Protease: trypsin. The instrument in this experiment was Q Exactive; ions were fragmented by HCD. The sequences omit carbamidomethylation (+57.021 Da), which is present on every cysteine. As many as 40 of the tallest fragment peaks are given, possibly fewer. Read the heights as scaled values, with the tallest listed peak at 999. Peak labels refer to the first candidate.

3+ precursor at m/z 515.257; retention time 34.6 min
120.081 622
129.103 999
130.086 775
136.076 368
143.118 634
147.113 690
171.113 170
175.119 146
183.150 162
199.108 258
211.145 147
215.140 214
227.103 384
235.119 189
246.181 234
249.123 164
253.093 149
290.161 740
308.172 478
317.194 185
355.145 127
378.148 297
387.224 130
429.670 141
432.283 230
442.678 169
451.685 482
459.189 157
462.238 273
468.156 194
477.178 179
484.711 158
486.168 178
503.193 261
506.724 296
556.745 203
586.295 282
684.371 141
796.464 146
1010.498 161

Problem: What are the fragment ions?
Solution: y(1) at 147.113; y(2) at 246.181; y(4) at 432.283; y(6) at 684.371; y(8) at 1010.498; b(2) at 171.113; b(3) at 308.172; b(9)++ at 556.745; y(1)-H2O at 129.103; y(1)-NH3 at 130.086; b(3)-H2O at 290.161; a(2) at 143.118; int(PE-CO) at 199.108; int(PE) at 227.103; int(HP) at 235.119; int(HD) at 253.093; int(YHDS) at 503.193; immonium Y at 136.076

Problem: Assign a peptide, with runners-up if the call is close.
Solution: GIHPEYYHDSVVK, confident, 99%

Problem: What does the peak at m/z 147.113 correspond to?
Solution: The peak at m/z 147.113 is y(1): the last residue (K), charge 1+.

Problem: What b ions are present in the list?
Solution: b2, b3 and b9.